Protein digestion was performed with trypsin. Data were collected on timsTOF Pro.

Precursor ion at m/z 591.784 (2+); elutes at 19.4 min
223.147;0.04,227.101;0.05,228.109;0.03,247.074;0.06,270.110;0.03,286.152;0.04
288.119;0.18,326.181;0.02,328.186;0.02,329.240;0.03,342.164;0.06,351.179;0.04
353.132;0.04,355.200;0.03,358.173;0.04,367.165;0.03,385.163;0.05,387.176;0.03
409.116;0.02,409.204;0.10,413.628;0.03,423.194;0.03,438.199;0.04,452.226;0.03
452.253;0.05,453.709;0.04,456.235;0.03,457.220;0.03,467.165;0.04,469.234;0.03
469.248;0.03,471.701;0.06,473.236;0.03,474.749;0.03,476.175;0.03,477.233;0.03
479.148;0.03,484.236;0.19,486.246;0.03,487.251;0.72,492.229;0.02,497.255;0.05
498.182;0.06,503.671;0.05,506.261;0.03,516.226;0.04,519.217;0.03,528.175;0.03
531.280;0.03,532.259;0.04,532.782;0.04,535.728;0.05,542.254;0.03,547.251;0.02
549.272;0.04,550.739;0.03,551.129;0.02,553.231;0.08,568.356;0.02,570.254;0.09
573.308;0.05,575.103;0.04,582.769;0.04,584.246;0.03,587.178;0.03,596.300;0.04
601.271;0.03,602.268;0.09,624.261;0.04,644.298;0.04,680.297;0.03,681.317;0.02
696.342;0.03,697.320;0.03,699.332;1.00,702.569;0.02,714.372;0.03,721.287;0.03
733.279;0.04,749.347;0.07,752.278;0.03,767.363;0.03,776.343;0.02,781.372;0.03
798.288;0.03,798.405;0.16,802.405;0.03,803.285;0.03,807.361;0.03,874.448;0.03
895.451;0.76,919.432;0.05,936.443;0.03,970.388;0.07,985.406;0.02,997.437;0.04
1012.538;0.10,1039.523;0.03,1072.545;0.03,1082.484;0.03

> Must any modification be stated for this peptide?
None to report.

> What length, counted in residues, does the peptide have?
It contains 11 residues.

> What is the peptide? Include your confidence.
#1 TGEPVPDPQDK: very strong, 99%

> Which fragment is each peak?
699.332 -> y6; 895.451 -> y8; 487.251 -> y4; 484.236 -> b5; 288.119 -> b3; 798.405 -> y7; 409.204 -> int PVPD; 227.101 -> int EP; 532.259 -> y10-H2O++; 438.199 -> int PDPQ; 506.261 -> int PVPDP; 781.372 -> y7-NH3; 270.110 -> b3-H2O; 469.234 -> y4-H2O; 367.165 -> b4-H2O; 681.317 -> y6-H2O

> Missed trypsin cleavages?
Missed sites: 0.

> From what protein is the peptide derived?
Peptidyl-prolyl cis-trans isomerase (CCNA_01653, A0A0H3C9Y1), residues 212 to 222.

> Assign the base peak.
m/z: 699.332 | Ion: y6 | Description: the last 6 residues (PDPQDK), charge 1+